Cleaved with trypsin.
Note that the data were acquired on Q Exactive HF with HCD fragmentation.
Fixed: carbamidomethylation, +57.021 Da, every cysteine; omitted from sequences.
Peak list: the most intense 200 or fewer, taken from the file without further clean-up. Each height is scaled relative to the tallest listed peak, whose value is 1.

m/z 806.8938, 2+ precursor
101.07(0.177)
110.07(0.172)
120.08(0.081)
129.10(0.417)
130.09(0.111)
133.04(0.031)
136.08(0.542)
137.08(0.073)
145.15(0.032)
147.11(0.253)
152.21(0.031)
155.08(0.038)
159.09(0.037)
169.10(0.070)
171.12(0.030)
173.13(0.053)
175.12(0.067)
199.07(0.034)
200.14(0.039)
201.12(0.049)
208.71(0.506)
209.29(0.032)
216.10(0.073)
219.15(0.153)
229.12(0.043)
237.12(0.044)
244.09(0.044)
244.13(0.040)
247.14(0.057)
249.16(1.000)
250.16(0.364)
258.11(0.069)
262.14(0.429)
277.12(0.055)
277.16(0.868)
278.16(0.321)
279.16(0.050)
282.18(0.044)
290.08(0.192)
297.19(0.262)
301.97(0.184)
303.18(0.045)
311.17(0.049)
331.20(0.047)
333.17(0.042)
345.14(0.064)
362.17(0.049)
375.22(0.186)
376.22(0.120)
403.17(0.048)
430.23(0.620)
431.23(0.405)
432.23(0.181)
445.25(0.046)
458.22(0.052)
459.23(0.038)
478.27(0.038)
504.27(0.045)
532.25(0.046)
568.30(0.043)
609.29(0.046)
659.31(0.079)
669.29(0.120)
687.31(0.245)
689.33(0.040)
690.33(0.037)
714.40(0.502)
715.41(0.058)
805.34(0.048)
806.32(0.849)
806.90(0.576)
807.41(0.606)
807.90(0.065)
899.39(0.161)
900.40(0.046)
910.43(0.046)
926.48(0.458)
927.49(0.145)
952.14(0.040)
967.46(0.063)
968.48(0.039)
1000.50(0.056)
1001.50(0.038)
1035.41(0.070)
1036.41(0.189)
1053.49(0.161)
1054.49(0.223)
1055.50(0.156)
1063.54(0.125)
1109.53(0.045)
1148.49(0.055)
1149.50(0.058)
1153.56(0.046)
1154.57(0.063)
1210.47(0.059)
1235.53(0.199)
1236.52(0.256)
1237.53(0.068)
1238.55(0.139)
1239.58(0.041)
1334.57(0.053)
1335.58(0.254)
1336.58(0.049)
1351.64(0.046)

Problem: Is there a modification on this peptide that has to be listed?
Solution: No, there is none to report.

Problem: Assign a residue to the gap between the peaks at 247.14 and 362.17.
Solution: Peak-to-peak difference 115.03; matches aspartate (D), residue mass 115.03.

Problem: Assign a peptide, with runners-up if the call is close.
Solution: VFDSTHPDPLELDK
Est. probability: 99%

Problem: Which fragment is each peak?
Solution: 110.07: imm(H), 120.08: imm(F), 129.10: y1-18, 130.09: y1-17, 147.11: y1, 219.15: a2, 244.13: y2-18, 247.14: b2, 262.14: y2, 362.17: b3, 375.22: y3, 504.27: y4, 568.30: int PLELD, 659.31: a6, 669.29: b6-18, 687.31: b6, 714.40: y6, 715.41: y6 13C, 806.90: precursor^2, 899.39: b8, 926.48: y8, 927.49: y8 13C, 1063.54: y9, 1109.53: b10, 1351.64: b12

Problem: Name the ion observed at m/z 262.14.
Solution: m/z 262.14 is y2: the last 2 residues (DK), charge 1+.

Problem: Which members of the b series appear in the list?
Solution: b2, b3, b6, b8, b10 and b12.